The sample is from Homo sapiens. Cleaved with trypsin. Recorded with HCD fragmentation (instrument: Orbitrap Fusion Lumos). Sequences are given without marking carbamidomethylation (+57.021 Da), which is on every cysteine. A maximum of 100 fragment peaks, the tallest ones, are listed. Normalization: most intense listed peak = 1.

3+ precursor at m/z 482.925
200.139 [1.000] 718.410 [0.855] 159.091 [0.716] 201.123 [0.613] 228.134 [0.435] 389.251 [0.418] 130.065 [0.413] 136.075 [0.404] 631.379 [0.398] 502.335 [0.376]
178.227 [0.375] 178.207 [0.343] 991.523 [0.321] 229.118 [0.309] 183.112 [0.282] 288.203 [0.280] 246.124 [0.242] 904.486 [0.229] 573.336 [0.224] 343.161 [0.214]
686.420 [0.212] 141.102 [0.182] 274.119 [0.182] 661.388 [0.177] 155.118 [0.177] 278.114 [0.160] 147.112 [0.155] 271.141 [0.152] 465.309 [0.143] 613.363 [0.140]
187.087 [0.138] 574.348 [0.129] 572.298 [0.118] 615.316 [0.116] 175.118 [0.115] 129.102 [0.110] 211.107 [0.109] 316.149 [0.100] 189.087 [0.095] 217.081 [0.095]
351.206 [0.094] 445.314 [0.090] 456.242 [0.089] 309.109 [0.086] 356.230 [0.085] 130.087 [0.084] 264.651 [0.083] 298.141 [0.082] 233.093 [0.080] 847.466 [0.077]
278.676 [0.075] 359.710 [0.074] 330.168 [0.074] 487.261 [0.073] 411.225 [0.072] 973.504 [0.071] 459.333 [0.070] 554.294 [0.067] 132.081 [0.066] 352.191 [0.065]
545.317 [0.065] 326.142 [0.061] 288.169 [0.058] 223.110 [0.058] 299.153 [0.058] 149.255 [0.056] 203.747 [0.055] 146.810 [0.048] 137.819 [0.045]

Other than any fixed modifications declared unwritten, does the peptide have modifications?
Yes. To be listed: a diglycine remnant of ubiquitin on K10.

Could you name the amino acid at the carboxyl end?
The residue is lysine (K).

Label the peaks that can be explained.
129.102 y1-H2O, 130.087 y1-NH3, 147.112 y1, 159.091 immonium W, 183.112 int LS-H2O, 189.087 int SE-CO, 200.139 a2, 201.123 int LS, 211.107 b2-NH3, 217.081 int SE, 228.134 b2, 229.118 int LD, 246.124 int SW-CO, 274.119 int SW, 298.141 int DLS-H2O, 316.149 int DLS, 330.168 int SEL, 343.161 b3, 356.230 int LK[GG], 359.710 y5++, 389.251 y2, 456.242 b4, 487.261 y7-H2O++, 502.335 y3, 613.363 y4-H2O, 631.379 y4, 718.410 y5, 904.486 y6, 973.504 y7-H2O, 991.523 y7

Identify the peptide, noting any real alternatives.
#1 NLDLSWSELK[GG]K 0.99

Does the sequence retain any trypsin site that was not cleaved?
Missed cleavages: none.

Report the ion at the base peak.
m/z 200.139: a2, the first 2 residues (NL), charge 1+, minus CO.

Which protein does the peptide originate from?
Nuclear pore complex protein Nup160 (NUP160, Q12769), residues 486 to 496.

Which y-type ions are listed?
y1, y2, y3, y4, y5, y6 and y7.